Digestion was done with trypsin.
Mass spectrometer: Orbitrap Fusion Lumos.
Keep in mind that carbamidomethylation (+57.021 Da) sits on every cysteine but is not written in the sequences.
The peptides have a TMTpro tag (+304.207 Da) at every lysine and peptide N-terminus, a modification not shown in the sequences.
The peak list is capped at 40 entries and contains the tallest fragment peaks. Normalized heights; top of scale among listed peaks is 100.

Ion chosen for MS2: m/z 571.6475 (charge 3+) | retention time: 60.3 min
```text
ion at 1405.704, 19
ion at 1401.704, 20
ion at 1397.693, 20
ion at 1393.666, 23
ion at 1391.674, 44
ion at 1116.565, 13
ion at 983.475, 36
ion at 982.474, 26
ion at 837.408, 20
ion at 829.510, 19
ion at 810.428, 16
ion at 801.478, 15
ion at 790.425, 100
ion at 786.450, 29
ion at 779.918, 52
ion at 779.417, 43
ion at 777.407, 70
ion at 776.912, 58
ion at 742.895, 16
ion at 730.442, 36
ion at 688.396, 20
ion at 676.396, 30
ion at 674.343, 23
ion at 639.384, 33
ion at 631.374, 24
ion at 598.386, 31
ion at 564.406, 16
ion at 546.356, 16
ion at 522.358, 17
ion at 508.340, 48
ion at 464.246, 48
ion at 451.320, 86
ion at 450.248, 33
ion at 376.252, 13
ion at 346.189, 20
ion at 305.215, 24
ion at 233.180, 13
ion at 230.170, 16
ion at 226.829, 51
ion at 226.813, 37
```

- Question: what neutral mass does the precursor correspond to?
  (m/z − 1.00728) × 3 = 1711.921 Da.

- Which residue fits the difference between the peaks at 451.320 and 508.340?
  The match is glycine (G): gap 57.020, residue mass 57.021.

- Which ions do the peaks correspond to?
  451.320: y1 +K, 508.340: y2 +G, 639.384: y3 +M, 786.450: y4 +F, 376.252: b1 +A, 546.356: b3 +GL, 790.425: b5 +ED, 464.246: b6++ +H, 305.215: intact tag

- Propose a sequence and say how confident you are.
  AGLEDHFMGK [99%]

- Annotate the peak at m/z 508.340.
  Assignment for m/z 508.340: y2, i.e. the last 2 residues (GK), charge 1+.